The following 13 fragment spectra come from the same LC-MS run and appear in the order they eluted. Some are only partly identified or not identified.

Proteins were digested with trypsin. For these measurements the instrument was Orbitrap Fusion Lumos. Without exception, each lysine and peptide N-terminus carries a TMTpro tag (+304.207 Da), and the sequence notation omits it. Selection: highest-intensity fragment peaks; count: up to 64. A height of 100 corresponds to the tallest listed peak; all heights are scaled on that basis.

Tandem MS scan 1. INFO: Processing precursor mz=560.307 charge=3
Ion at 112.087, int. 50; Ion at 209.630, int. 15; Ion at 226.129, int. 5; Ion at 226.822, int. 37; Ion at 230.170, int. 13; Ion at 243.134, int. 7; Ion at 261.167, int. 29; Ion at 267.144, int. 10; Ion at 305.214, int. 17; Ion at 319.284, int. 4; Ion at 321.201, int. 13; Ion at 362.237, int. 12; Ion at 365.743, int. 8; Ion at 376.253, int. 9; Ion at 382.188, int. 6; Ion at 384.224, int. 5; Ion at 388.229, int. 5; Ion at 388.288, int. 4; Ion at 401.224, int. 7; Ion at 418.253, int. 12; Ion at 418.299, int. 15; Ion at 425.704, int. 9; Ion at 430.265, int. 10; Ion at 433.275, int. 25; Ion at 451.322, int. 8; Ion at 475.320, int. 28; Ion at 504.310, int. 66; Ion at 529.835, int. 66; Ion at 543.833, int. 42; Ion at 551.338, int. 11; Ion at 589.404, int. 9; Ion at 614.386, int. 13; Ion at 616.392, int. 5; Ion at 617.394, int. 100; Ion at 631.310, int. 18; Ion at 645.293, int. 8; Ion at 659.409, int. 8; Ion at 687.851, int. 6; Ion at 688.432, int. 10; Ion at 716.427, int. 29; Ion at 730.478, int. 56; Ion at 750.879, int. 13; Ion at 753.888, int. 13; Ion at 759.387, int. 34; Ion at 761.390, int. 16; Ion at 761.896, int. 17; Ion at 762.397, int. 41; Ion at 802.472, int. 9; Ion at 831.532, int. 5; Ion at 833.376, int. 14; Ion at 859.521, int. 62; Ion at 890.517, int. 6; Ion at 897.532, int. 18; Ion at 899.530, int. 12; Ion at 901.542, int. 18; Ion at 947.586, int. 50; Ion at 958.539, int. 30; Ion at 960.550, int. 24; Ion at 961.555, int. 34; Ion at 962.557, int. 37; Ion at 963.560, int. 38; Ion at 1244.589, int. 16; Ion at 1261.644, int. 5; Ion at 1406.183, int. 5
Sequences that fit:
* LGPSGLSTEDSRR	very likely, 90%
Matched intensity: 20%
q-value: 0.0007
Observed mass: 1677.899 Da
Annotation: 112.087 [immonium R-NH3] | 209.630 [y3++] | 267.144 [y4++] | 305.214 [cleaved tag] | 382.188 [y6++] | 401.224 [y3-NH3] | 418.253 [y3] | 418.299 [b1] | 425.704 [y7++] | 475.320 [b2] | 631.310 [y12++] | 645.293 [y5-NH3] | 659.409 [b4] | 688.432 [a5] | 716.427 [b5] | 833.376 [y7-NH3] | 1244.589 [y12-NH3]

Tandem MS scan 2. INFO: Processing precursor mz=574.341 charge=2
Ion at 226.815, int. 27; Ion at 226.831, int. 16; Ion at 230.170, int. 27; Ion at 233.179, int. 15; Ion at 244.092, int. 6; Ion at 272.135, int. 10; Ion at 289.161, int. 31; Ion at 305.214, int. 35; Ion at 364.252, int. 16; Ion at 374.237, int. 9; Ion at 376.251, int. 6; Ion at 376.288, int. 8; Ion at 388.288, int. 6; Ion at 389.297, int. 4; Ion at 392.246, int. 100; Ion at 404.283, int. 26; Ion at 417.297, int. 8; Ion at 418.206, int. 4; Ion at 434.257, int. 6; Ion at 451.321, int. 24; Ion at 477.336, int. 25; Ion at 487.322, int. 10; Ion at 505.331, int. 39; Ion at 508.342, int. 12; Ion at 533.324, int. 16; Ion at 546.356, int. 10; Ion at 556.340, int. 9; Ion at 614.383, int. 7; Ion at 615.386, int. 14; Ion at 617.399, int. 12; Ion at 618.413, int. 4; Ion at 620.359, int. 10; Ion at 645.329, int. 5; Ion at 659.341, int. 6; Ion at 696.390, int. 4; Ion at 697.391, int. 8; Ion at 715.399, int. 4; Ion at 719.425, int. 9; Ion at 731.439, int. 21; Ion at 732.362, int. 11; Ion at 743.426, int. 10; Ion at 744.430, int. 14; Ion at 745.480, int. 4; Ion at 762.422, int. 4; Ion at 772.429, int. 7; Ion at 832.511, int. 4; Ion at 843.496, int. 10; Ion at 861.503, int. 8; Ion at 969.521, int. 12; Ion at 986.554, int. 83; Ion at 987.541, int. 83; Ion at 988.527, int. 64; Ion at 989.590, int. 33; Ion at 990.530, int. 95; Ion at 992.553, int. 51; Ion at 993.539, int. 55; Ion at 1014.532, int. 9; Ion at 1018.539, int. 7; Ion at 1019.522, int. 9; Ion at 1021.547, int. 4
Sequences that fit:
* ALGANIER	very likely, 90%
Matched intensity: 8%
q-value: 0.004
Observed mass: 1146.667 Da
Annotation: 305.214 [cleaved tag] | 376.251 [b1] | 546.356 [b3] | 617.399 [b4] | 659.341 [y6] | 731.439 [b5] | 772.429 [y7]
Likely also present: ISLNENR, charge 2, m/z 575.33; its peaks: 289.161 [y2] | 418.206 [y3] | 505.331 [b2] | 618.413 [b3] | 645.329 [y5] | 732.362 [y6] | 861.503 [b5]

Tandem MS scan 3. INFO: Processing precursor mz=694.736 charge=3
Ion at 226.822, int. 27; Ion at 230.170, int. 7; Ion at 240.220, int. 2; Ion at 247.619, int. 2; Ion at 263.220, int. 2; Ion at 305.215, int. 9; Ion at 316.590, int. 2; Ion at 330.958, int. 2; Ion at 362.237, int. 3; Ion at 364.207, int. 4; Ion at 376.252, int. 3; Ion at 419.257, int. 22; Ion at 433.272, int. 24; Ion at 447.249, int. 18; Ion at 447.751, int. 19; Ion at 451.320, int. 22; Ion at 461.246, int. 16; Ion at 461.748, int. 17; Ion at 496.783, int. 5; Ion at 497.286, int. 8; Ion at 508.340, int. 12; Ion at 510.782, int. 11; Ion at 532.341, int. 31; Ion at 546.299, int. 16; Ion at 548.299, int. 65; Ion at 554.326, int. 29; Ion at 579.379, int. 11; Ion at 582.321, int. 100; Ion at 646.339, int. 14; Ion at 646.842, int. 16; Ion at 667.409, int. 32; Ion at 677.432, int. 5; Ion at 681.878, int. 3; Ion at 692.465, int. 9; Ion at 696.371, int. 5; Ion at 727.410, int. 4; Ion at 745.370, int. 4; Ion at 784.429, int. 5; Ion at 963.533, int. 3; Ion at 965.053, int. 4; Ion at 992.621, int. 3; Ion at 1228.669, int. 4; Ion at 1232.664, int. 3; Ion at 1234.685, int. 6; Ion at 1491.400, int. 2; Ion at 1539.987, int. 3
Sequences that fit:
* GVHEGHVAAEVIAGK	near certain, 99%
Matched intensity: 27%
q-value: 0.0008
Observed mass: 2081.186 Da
Annotation: 305.215 [cleaved tag] | 362.237 [b1] | 364.207 [b4++] | 451.320 [y1] | 461.246 [b6++] | 461.748 [b6++ isotope] | 508.340 [y2] | 510.782 [b7++] | 546.299 [b8++] | 579.379 [y3] | 646.339 [b10++] | 646.842 [b10++ isotope] | 692.465 [y4] | 727.410 [b4] | 784.429 [b5]

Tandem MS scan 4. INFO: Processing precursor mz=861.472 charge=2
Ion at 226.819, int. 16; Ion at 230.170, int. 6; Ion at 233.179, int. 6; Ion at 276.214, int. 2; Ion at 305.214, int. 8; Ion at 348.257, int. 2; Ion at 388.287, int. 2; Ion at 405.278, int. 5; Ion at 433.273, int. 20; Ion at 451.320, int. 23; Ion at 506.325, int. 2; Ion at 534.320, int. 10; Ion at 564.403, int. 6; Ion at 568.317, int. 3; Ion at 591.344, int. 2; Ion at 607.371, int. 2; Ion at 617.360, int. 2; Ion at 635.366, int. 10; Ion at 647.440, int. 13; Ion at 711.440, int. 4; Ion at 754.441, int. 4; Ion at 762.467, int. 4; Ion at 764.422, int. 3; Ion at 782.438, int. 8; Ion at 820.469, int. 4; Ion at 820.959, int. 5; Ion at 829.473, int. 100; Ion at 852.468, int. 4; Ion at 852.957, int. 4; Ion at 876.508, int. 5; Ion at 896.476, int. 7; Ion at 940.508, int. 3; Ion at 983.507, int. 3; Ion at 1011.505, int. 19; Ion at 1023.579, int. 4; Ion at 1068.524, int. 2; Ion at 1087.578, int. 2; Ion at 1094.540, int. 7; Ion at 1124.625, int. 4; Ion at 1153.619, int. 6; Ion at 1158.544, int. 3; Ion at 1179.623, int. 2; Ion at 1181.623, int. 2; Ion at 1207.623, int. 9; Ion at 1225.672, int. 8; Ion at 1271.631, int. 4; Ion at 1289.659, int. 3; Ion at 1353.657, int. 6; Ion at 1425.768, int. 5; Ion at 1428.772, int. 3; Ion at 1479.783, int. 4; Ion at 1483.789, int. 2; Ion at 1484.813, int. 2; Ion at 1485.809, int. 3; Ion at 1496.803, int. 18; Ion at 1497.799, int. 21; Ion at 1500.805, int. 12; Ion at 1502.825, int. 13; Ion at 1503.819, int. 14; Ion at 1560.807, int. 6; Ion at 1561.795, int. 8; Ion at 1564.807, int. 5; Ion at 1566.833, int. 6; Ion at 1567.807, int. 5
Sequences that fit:
* QTTFNDM(+15.99)IK	near certain, 99%
Matched intensity: 61%
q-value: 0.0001
Observed mass: 1720.929 Da
Annotation: 305.214 [cleaved tag] | 405.278 [a1] | 433.273 [b1] | 451.320 [y1] | 506.325 [a2] | 534.320 [b2] | 564.403 [y2] | 607.371 [a3] | 617.360 [b3-H2O] | 635.366 [b3] | 647.440 [y3-CH4SO] | 711.440 [y3] | 754.441 [a4] | 762.467 [y4-CH4SO] | 764.422 [b4-H2O] | 782.438 [b4] | 829.473 [parent-CH4SO++] | 852.468 [parent-H2O++] | 852.957 [parent-NH3++] | 876.508 [y5-CH4SO] | 896.476 [b5] | 940.508 [y5] | 983.507 [a6] | 1011.505 [b6] | 1023.579 [y6-CH4SO] | 1087.578 [y6] | 1094.540 [b7-CH4SO] | 1124.625 [y7-CH4SO] | 1158.544 [b7] | 1207.623 [b8-CH4SO] | 1225.672 [y8-CH4SO] | 1271.631 [b8]

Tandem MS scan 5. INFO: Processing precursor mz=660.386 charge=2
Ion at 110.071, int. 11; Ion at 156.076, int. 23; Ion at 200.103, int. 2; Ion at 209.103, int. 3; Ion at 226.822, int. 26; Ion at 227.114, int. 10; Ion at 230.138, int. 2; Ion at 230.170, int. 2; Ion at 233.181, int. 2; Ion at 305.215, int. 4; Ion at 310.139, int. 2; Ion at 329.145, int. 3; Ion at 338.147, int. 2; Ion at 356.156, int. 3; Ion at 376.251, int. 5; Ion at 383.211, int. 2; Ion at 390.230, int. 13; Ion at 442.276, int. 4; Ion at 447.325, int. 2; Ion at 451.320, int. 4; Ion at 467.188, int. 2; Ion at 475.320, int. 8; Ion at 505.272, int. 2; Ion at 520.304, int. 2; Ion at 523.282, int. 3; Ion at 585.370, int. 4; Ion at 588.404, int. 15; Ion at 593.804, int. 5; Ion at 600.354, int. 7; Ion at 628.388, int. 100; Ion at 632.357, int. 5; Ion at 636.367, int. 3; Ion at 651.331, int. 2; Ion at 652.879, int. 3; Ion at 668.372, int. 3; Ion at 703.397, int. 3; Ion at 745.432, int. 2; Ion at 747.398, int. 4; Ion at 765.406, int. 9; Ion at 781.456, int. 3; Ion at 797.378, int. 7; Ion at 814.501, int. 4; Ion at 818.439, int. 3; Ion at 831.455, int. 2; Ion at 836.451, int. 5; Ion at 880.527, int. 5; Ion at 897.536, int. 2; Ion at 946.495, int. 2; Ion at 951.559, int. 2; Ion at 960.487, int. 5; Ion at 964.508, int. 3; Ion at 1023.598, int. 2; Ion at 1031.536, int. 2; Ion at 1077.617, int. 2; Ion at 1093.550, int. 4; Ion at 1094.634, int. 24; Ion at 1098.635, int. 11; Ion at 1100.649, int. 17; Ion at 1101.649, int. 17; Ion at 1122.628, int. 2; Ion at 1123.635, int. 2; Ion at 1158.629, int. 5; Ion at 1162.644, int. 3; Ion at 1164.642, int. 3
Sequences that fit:
* AVLPEM(+15.99)IAR	very likely, 90%
Matched intensity: 35%
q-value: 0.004
Observed mass: 1318.757 Da
Annotation: 305.215 [cleaved tag] | 376.251 [b1] | 442.276 [y4-CH4SO] | 447.325 [a2] | 475.320 [b2] | 588.404 [b3] | 628.388 [parent-CH4SO++] | 668.372 [y6-CH4SO] | 781.456 [y7-CH4SO] | 814.501 [b5] | 880.527 [y8-CH4SO] | 897.536 [b6-CH4SO]

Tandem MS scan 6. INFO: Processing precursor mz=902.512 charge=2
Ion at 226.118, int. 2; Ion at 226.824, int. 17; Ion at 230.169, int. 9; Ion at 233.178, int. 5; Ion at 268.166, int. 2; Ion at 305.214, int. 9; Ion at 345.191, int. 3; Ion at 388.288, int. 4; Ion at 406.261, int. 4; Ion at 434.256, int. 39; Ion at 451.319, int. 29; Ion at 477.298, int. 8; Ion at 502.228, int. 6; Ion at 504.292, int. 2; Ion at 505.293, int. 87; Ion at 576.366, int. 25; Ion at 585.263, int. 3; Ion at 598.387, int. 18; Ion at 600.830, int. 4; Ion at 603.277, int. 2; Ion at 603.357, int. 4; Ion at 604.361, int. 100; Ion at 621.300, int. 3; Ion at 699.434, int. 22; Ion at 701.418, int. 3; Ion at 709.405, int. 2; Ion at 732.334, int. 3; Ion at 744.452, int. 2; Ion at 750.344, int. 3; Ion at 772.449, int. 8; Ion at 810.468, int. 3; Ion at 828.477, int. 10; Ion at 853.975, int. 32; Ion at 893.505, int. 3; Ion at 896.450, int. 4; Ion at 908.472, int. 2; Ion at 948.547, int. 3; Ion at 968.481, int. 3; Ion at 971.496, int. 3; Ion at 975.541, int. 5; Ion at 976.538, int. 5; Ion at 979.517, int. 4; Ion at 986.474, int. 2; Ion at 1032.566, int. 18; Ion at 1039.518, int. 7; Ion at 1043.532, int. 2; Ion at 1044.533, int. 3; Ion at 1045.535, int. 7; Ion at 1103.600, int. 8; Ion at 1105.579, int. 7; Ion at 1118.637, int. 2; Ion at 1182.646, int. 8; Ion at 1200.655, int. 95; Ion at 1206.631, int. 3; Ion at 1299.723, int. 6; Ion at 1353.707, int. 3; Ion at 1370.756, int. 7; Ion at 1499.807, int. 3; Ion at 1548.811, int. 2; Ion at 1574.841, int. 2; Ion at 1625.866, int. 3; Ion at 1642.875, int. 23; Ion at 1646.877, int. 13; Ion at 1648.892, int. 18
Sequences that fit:
* EAVPAGFETFK	near certain, 99%
Matched intensity: 74%
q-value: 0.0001
Observed mass: 1803.009 Da
Annotation: 226.118 [internal-PAG] | 268.166 [internal-AVP] | 305.214 [cleaved tag] | 406.261 [a1] | 434.256 [b1] | 451.319 [y1] | 477.298 [a2] | 502.228 [internal-PAGFE] | 505.293 [b2] | 576.366 [a3] | 598.387 [y2] | 600.830 [y8++] | 603.277 [internal-PAGFET] | 604.361 [b3] | 699.434 [y3] | 701.418 [b4] | 744.452 [a5] | 772.449 [b5] | 810.468 [y4-H2O] | 828.477 [y4] | 893.505 [parent-H2O++] | 948.547 [a7] | 975.541 [y5] | 976.538 [b7] | 1032.566 [y6] | 1103.600 [y7] | 1105.579 [b8] | 1182.646 [y8-H2O] | 1200.655 [y8] | 1206.631 [b9] | 1299.723 [y9] | 1353.707 [b10] | 1370.756 [y10]

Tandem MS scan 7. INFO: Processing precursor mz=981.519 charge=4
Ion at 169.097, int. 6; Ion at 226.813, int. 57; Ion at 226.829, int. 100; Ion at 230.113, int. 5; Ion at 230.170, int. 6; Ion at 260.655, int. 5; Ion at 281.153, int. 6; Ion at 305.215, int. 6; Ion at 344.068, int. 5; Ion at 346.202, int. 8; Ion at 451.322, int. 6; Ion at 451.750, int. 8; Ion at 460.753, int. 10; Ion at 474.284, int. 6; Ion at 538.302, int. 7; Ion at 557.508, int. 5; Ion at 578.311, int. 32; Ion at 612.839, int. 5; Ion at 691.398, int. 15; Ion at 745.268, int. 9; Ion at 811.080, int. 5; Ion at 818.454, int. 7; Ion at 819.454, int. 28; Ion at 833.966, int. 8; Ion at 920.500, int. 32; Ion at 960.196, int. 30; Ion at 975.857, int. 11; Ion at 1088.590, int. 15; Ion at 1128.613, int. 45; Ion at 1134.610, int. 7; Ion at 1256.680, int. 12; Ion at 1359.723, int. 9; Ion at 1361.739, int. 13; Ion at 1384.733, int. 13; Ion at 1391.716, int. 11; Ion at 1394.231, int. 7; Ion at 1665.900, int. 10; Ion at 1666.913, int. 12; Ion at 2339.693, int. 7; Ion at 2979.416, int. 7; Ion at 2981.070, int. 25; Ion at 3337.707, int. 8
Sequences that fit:
* SADIQTPAPAANTSISATQQPAIQQPNVSGTVWIR	very likely, 90%
Matched intensity: 38%
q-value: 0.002
Observed mass: 3922.047 Da
Annotation: 305.215 [cleaved tag] | 474.284 [y3] | 538.302 [internal-PAIQQ] | 578.311 [b3] | 691.398 [b4] | 818.454 [y7] | 819.454 [b5] | 920.500 [b6] | 1088.590 [b8] | 1128.613 [y10] | 1256.680 [b10] | 1384.733 [y12] | 1665.900 [y15] | 1666.913 [y15 isotope]

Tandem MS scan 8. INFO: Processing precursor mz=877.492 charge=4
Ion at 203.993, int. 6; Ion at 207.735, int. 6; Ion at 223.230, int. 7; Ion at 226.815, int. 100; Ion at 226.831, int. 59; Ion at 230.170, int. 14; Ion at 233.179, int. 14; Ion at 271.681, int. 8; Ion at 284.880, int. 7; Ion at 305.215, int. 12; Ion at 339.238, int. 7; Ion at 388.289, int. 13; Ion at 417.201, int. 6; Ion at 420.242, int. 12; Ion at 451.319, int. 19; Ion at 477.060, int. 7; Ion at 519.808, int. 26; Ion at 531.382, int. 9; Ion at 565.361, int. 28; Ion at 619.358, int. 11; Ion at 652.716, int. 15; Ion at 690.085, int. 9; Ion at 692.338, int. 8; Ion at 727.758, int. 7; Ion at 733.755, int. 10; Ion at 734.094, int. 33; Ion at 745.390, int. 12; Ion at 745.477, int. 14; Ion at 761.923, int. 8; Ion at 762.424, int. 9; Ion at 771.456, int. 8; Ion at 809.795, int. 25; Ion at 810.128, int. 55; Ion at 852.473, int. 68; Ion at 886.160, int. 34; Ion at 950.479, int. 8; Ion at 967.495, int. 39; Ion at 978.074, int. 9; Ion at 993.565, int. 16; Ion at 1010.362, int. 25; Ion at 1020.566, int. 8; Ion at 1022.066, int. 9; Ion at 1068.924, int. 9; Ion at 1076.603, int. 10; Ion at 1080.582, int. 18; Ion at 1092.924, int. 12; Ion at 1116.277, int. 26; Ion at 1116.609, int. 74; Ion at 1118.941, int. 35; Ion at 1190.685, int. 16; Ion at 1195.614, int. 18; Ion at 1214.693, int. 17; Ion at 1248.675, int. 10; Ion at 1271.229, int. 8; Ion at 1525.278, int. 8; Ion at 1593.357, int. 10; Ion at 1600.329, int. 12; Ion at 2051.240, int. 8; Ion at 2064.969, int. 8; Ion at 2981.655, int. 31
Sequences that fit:
* DAKDQAGIDKIMIDLDGTENK	near certain, 99%
Matched intensity: 35%
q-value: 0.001
Observed mass: 3505.939 Da
Annotation: 305.215 [cleaved tag] | 420.242 [b1] | 451.319 [y1] | 519.808 [b4++] | 565.361 [y2] | 619.358 [b6++] | 690.085 [b11+++] | 733.755 [b12+++] | 761.923 [b9++] | 762.424 [b9++ isotope] | 771.456 [b13+++] | 809.795 [b14+++] | 810.128 [b14+++ isotope] | 852.473 [y5] | 950.479 [y6-NH3] | 967.495 [y6] | 978.074 [b10++] | 1080.582 [y7] | 1195.614 [y8]

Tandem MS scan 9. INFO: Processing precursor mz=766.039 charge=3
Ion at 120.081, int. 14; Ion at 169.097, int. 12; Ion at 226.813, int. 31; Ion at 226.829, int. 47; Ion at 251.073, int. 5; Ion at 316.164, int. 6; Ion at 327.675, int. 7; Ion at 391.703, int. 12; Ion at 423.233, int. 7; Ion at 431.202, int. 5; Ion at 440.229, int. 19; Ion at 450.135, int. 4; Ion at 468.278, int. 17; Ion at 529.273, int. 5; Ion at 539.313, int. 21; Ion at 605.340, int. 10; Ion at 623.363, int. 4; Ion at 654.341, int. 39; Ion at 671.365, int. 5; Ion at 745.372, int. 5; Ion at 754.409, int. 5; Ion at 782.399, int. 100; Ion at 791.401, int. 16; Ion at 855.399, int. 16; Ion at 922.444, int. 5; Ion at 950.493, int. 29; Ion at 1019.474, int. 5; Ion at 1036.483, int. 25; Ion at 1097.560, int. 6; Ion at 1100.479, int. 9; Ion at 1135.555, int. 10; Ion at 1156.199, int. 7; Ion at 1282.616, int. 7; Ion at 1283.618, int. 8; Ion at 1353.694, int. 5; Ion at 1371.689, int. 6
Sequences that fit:
* YADQPAFVNMGEVM(+15.99)TFR	near certain, 99%
Matched intensity: 69%
Observed mass: 2295.095 Da
Annotation: 120.081 [immonium F] | 169.097 [internal-PA] | 316.164 [internal-PAF] | 423.233 [y3] | 468.278 [b1] | 529.273 [internal-PAFVN] | 539.313 [b2] | 605.340 [y5-CH4SO] | 654.341 [b3] | 754.409 [a4] | 782.399 [b4] | 791.401 [y7-CH4SO] | 855.399 [y7] | 922.444 [y8-CH4SO] | 950.493 [b6] | 1036.483 [y9-CH4SO] | 1097.560 [b7] | 1100.479 [y9] | 1135.555 [y10-CH4SO] | 1282.616 [y11-CH4SO] | 1283.618 [y11-CH4SO isotope]

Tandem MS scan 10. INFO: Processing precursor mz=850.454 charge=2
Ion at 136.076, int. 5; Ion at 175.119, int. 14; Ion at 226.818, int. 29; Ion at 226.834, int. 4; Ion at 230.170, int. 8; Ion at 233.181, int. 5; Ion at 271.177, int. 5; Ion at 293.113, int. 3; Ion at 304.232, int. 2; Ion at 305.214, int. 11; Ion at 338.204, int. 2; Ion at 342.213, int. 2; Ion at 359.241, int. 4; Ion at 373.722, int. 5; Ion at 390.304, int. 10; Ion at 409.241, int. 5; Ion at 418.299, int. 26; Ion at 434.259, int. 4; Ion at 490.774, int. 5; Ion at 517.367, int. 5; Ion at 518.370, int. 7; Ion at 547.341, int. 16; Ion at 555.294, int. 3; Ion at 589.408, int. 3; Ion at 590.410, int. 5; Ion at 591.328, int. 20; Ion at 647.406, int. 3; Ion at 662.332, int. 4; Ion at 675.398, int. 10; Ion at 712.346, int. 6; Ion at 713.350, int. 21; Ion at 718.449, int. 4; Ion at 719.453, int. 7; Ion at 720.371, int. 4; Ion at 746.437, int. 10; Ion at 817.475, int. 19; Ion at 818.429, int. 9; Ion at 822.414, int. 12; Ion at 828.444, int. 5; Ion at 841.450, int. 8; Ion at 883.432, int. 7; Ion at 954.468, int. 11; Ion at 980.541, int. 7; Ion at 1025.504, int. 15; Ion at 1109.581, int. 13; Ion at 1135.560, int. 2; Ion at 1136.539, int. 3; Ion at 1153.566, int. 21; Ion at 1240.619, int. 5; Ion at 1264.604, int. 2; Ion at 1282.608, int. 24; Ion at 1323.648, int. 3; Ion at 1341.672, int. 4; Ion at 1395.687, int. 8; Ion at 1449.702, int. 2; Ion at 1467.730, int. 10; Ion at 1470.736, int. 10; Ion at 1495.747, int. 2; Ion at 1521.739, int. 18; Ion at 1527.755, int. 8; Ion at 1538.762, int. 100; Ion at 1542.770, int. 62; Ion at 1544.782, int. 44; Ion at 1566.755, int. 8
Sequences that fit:
* LEQAAYEMTALR	near certain, 99%
Matched intensity: 41%
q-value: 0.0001
Observed mass: 1698.893 Da
Annotation: 136.076 [immonium Y] | 175.119 [y1] | 271.177 [y2-NH3] | 305.214 [cleaved tag] | 342.213 [y3-NH3] | 359.241 [y3] | 390.304 [a1] | 418.299 [b1] | 547.341 [b2] | 591.328 [y5] | 647.406 [a3] | 675.398 [b3] | 720.371 [y6] | 746.437 [b4] | 817.475 [b5] | 841.450 [parent-H2O++] | 883.432 [y7] | 954.468 [y8] | 980.541 [b6] | 1025.504 [y9] | 1109.581 [b7] | 1135.560 [y10-H2O] | 1136.539 [y10-NH3] | 1153.566 [y10] | 1240.619 [b8] | 1264.604 [y11-H2O] | 1282.608 [y11] | 1323.648 [b9-H2O] | 1341.672 [b9] | 1395.687 [b10-NH3]

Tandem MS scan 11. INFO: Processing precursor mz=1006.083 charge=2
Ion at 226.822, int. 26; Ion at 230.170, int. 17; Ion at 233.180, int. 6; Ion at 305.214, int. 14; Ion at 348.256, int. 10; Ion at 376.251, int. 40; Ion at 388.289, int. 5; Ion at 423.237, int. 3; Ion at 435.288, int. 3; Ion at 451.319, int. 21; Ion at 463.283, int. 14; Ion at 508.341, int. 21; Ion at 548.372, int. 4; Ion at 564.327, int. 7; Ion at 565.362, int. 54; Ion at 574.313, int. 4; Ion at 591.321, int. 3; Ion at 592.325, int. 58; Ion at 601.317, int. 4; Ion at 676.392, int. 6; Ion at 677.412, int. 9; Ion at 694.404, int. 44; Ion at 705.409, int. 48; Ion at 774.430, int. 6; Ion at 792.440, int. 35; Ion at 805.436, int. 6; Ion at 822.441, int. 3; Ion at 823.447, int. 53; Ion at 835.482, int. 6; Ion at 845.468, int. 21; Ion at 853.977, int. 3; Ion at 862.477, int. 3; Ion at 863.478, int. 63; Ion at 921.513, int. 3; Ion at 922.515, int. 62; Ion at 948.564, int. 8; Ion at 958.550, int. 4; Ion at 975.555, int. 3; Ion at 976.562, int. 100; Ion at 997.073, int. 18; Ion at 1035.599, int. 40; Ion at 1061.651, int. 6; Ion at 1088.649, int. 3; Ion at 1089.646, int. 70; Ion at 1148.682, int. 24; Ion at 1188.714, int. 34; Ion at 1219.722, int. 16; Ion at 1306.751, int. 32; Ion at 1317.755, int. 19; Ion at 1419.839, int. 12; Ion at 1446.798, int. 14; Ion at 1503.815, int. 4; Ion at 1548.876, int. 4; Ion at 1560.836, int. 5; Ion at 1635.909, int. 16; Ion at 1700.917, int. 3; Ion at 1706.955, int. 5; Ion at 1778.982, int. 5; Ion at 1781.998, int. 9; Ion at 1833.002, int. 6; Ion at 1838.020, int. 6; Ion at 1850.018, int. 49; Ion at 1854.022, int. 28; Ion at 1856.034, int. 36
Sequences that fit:
* ASEISALIVEEGGK	near certain, 99%
Matched intensity: 81%
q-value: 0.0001
Observed mass: 2010.151 Da
Annotation: 305.214 [cleaved tag] | 348.256 [a1] | 376.251 [b1] | 435.288 [a2] | 451.319 [y1] | 463.283 [b2] | 508.341 [y2] | 564.327 [a3] | 565.362 [y3] | 574.313 [b3-H2O] | 592.325 [b3] | 676.392 [y4-H2O] | 677.412 [a4] | 694.404 [y4] | 705.409 [b4] | 774.430 [b5-H2O] | 792.440 [b5] | 805.436 [y5-H2O] | 823.447 [y5] | 835.482 [a6] | 845.468 [b6-H2O] | 863.478 [b6] | 922.515 [y6] | 948.564 [a7] | 958.550 [b7-H2O] | 976.562 [b7] | 997.073 [parent-H2O++] | 1035.599 [y7] | 1061.651 [a8] | 1089.646 [b8] | 1148.682 [y8] | 1188.714 [b9] | 1219.722 [y9] | 1306.751 [y10] | 1317.755 [b10] | 1419.839 [y11] | 1446.798 [b11] | 1503.815 [b12] | 1548.876 [y12] | 1560.836 [b13] | 1635.909 [y13]

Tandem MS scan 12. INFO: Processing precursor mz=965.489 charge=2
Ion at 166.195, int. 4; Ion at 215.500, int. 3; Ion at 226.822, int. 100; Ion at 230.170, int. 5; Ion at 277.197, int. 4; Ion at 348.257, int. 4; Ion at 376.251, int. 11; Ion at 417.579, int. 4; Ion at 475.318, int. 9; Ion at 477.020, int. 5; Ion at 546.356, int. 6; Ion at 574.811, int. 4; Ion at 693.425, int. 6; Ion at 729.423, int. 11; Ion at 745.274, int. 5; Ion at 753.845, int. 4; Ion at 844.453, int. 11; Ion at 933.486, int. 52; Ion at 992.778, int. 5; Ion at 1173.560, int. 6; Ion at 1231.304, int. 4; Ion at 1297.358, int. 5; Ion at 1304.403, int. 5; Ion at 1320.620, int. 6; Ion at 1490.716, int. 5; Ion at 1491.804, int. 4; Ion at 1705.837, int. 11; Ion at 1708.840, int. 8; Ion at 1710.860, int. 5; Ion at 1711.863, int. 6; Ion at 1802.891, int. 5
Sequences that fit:
* AVAFM(+15.99)MDDALLAGER	toss-up, 50%
* AVAFMM(+15.99)DDALLAGER	toss-up, 40%
Observed mass: 1928.963 Da
Annotation (best match): 348.257 [a1] | 376.251 [b1] | 475.318 [b2] | 546.356 [b3] | 693.425 [b4] | 729.423 [y7] | 844.453 [y8] | 933.486 [parent-CH4SO++] | 1173.560 [y11-CH4SO] | 1320.620 [y12-CH4SO]

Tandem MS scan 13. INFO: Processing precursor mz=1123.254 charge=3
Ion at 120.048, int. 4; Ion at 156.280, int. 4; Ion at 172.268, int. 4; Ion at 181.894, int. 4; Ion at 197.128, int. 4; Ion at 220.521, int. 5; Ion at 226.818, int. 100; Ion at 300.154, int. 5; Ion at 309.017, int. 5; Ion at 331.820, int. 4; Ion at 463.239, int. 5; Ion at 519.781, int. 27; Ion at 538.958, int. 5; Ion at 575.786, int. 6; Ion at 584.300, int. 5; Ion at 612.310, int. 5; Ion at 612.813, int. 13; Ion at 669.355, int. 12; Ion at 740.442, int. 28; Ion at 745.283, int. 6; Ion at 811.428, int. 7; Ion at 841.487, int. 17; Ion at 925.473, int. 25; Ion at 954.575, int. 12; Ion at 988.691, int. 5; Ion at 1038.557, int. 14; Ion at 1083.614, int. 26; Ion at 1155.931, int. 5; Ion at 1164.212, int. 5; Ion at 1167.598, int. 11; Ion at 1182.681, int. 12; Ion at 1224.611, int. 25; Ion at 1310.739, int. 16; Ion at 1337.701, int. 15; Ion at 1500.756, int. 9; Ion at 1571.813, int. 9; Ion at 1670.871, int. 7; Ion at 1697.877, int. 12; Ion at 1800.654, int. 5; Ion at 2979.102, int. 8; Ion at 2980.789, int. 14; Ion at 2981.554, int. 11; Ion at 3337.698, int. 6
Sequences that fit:
* YQNTNIEGIYAVGDNTGAVELTPVAVAAGR	near certain, 99%
Matched intensity: 48%
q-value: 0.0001
Observed mass: 3366.740 Da
Annotation: 197.128 [internal-PV] | 300.154 [internal-IEG] | 740.442 [y8] | 811.428 [b4] | 841.487 [y9] | 925.473 [b5] | 954.575 [y10] | 1038.557 [b6] | 1083.614 [y11] | 1167.598 [b7] | 1182.681 [y12] | 1224.611 [b8] | 1310.739 [y14] | 1337.701 [b9] | 1500.756 [b10] | 1571.813 [b11] | 1670.871 [b12] | 1697.877 [y18]